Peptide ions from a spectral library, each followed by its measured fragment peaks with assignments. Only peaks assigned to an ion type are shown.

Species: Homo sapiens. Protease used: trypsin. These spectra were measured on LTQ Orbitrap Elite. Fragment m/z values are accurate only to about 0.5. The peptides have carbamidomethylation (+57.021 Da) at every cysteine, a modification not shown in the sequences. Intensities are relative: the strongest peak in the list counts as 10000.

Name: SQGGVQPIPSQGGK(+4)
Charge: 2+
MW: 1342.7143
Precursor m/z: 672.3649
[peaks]
411.16=328 b5-H2O
458.42=589 y9 2+
539.34=709 b6-H2O
557.41=1371 b6
577.33=3899 y6
654.45=6567 b7
655.37=1826 b7 isotope
663.13=10000 parent-H2O 2+
767.46=1298 b8
768.52=761 b8 isotope
787.51=4536 y8
788.59=1703 y8 isotope
898.52=985 y9-NH3
915.53=1587 y9
916.66=995 y9 isotope
1071.76=292 y11
1128.71=504 y12
1129.66=221 y12 isotope
Conf.: 0.99

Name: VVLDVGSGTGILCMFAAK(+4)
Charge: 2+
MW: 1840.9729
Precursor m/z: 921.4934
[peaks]
427.26=1882 b4
498.32=1255 a5
526.30=1633 b5
571.30=1779 y5
583.40=911 b6
670.26=1137 b7
708.67=1219 y14 2+
731.36=3879 y6
732.33=1444 y6 isotope
810.48=1997 b9-H2O
822.73=3164 y16 2+
828.47=1721 b9
844.46=6309 y7
845.44=2142 y7 isotope
885.46=962 b10
957.54=1290 y8
998.68=2157 b11
999.60=1202 b11 isotope
1014.55=6021 y9
1015.56=3132 y9 isotope
1093.65=1191 b12-H2O
1111.63=1520 b12
1115.58=2637 y10
1116.66=969 y10 isotope
1172.65=3735 y11
1173.66=1807 y11 isotope
1259.68=2542 y12
1260.63=1652 y12 isotope
1298.67=2233 y13-H2O
1316.69=10000 y13
1317.68=4702 y13 isotope
1415.80=1312 y14
1416.75=1288 y14 isotope
1530.70=913 y15
1531.80=1261 b15-H2O
1549.75=1080 b15
Conf.: 0.99

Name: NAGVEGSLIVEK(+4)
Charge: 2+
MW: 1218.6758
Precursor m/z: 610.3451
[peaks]
186.03=1355 b2
243.09=1996 b3
263.16=800 y2-NH3
280.16=479 y2
314.22=1052 a4
342.19=2800 b4
379.30=1348 y3
453.19=450 b5-H2O
454.23=534 b5-NH3
471.29=1609 b5
492.37=659 y4
553.42=1049 y11 2+
598.36=2301 b7-NH3
601.66=3838 parent-H2O 2+
692.55=833 y6
749.54=4060 y7
750.50=847 y7 isotope
824.52=522 b9-NH3
841.53=759 b9
878.58=10000 y8
879.58=2131 y8 isotope
940.63=803 b10
977.65=1548 y9
978.65=430 y9 isotope
1034.69=3804 y10
1035.67=1011 y10 isotope
1069.62=280 b11
Conf.: 0.99